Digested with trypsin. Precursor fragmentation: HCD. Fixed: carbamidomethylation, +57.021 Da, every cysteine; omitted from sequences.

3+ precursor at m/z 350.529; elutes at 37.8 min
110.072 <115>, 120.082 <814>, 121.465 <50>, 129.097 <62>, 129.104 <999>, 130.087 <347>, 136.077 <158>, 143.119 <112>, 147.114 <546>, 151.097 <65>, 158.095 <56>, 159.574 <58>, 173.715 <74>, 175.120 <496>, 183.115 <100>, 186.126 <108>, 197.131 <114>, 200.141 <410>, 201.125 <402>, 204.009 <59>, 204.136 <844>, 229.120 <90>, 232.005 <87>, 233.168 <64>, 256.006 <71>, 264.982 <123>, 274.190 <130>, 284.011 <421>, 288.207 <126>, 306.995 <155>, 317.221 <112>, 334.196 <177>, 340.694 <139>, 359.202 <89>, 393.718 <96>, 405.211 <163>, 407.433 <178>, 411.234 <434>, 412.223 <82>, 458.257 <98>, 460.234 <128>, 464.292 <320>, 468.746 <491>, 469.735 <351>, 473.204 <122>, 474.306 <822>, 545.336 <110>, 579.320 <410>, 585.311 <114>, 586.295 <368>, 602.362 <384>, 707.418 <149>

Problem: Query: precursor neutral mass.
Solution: Using (m/z − 1.00728) × 3, the mass is 1048.565 Da.

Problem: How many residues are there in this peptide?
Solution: Peptide length = 9 residues.

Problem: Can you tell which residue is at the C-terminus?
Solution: K, lysine.

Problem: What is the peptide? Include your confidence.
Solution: {"LDNKDLFGK": "secure, 99%"}

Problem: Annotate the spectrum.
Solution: {"y1-H2O+": 129.104, "y2+": 204.136, "imm. F": 120.082, "y1+": 147.114, "y8++": 468.746, "y7++": 411.234, "y5+": 579.320, "a2+": 201.125, "b5+": 586.295, "y1-NH3+": 130.087, "y4+": 464.292, "y6+": 707.418, "y8-NH3++": 460.234, "internal DNKD": 473.204, "y2-H2O+": 186.126, "b2+": 229.120}

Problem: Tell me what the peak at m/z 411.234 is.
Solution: The ion at m/z 411.234 is y7++, corresponding to the last 7 residues (NKDLFGK), charge 2+.

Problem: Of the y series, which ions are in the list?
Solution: y1, y2, y4, y5, y6, y7 and y8.